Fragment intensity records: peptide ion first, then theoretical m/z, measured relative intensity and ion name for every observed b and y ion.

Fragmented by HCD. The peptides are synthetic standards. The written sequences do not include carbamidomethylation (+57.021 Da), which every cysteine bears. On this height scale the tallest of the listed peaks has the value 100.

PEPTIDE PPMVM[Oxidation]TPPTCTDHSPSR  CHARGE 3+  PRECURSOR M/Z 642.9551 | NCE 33
175.119 <16> "y1"
195.113 <2> "b2"
262.151 <2> "y2"
292.151 <17> "y5 2+"
326.153 <12> "b3"
349.664 <6> "y6 2+"
359.204 <26> "y3"
400.188 <8> "y7 2+"
425.222 <12> "b4"
446.236 <37> "y4"
480.204 <12> "y8 2+"
530.727 <2> "y9 2+"
572.257 <11> "b5"
579.254 <17> "y10 2+"
583.295 <49> "y5"
627.780 <100> "y11 2+"
673.305 <36> "b6"
678.304 <15> "y12 2+"
698.322 <20> "y6"
751.822 <6> "y13 2+"
770.358 <6> "b7"
799.369 <24> "y7"
801.356 <7> "y14 2+"
915.403 <2> "y16 2+"
959.400 <17> "y8"
968.458 <8> "b9"
1060.448 <12> "y9"
1157.500 <20> "y10"
1254.553 <16> "y11"
1344.563 <3> "b12"
1355.601 <3> "y12"

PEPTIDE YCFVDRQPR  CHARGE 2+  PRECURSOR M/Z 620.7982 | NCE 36
175.119 <21> "y1"
272.172 <21> "y2"
278.669 <100> "y4 2+"
324.101 <45> "b2"
336.183 <2> "y5 2+"
385.717 <2> "y6 2+"
400.230 <15> "y3"
459.251 <10> "y7 2+"
471.170 <14> "b3"
556.331 <15> "y4"
570.238 <1> "b4"
671.358 <1> "y5"
685.265 <4> "b5"
770.427 <1> "y6"
841.366 <11> "b6"
917.495 <3> "y7"
969.425 <10> "b7"
1066.477 <2> "b8"

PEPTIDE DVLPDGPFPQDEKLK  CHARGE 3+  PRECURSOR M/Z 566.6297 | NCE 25
215.103 <30> "b2"
328.187 <8> "b3"
429.240 <2> "y7 2+"
517.334 <1> "y4"
579.811 <8> "y10 2+"
637.325 <3> "y11 2+"
685.851 <100> "y12 2+"
742.393 <31> "y13 2+"
857.473 <3> "y7"